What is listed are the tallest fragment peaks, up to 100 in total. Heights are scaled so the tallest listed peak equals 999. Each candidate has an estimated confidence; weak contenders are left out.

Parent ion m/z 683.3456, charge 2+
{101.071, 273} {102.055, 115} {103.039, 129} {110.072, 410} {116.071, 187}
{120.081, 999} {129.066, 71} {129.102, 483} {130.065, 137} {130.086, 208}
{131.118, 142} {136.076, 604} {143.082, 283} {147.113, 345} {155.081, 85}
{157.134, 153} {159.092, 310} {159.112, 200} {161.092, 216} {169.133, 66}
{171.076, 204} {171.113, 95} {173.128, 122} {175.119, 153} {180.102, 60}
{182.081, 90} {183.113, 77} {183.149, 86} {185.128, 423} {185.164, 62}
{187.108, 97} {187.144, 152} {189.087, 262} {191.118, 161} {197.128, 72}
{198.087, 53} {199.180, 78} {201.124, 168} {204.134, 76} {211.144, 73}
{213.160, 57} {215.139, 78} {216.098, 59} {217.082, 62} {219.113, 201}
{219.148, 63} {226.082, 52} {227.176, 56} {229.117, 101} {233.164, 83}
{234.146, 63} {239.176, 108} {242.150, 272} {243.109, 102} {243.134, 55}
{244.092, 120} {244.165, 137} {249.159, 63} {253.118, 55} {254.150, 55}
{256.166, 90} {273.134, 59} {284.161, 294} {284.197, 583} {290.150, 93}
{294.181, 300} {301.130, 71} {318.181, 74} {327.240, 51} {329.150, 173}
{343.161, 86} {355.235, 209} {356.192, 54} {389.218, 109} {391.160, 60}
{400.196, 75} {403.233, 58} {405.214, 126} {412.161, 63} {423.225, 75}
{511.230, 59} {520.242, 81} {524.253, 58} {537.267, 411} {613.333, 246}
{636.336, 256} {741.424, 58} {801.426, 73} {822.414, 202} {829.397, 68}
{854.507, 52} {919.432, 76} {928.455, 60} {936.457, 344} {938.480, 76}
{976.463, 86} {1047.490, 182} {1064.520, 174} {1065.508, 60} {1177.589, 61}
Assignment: STLQNWVNEFK
Confidence: 99%
Elemental formula: C62H92N16O19; Mass error: +3.1 ppm; Backbone bonds with an ion: 9 of 10; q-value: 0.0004; Protein: Chromatin-remodeling complex ATPase chain Iswi (Iswi, Q24368); Protein's organism: Drosophila melanogaster; Order not fixed by the main ion series: S1-T2
Interpreted peaks: [(120.081, "immonium F"), (129.102, "y1-H2O"), (537.267, "y4"), (147.113, "y1"), (936.457, "y7"), (159.092, "immonium W"), (294.181, "y2"), (284.161, "b3-H2O"), (101.071, "immonium Q"), (189.087, "b2"), (636.336, "y5"), (161.092, "a2"), (130.086, "y1-NH3"), (171.076, "b2-H2O"), (822.414, "y6"), (1047.490, "y8-NH3"), (1064.520, "y8"), (405.214, "y3-H2O"), (102.055, "immonium E"), (343.161, "VNE internal"), (520.242, "y4-NH3"), (919.432, "y7-NH3"), (400.196, "NWV internal"), (423.225, "y3"), (391.160, "NEF internal"), (524.253, "y8-NH3^2"), (356.192, "LQN internal")]

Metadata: Organism of origin: Drosophila melanogaster. Digested with trypsin. Acquisition: HCD on Q Exactive.